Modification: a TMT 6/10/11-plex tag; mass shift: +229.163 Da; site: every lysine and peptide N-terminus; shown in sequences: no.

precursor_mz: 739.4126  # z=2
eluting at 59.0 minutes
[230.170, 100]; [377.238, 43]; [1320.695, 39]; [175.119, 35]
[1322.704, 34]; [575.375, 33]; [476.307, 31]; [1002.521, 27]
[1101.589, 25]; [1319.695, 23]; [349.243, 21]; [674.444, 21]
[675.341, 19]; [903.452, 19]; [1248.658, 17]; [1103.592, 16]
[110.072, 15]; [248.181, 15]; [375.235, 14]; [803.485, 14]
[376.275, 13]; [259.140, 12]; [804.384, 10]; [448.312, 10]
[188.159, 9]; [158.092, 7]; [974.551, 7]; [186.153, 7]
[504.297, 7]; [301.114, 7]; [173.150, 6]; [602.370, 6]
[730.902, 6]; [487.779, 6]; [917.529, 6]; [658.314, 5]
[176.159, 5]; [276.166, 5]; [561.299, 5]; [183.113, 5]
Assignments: 175.12 [y1] | 276.17 [y2] | 375.24 [y3] | 561.30 [y5] | 675.34 [y6] | 804.38 [y7] | 903.45 [y8] | 1002.52 [y9] | 1101.59 [y10] | 377.24 [b1] | 476.31 [b2] | 575.38 [b3] | 674.44 [b4] | 803.49 [b5] | 917.53 [b6] | 974.55 [b7] | 1103.59 [b8] | 158.09 [y1-17] | 259.14 [y2-17] | 658.31 [y6-17] | 349.24 [a1] | 448.31 [a2] | 730.90 [precursor-17^2+] | 301.11 [int. ENG] | 230.17 [whole tag]
Possible identities:
* FVVVENGEVTR, confident
Mods: only the fixed ones; Elemental formula: C63[13C]4H109N16[15N]O20; Theoretical neutral mass: 1476.8139 Da; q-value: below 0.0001; Taxon: Equus caballus; Precursor neutral mass: 1476.811 Da

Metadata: In terms of species, the sample is from Equus caballus. Conditions of this sample: strain: Warmblood; material: gluteus medius muscle; mixed groups: myofibrillar myopathy and control horses in one TMT10 set; extract: RIPA buffer protein extract, tryptic peptides. Digestion enzyme: trypsin. Data were collected on Q Exactive HF.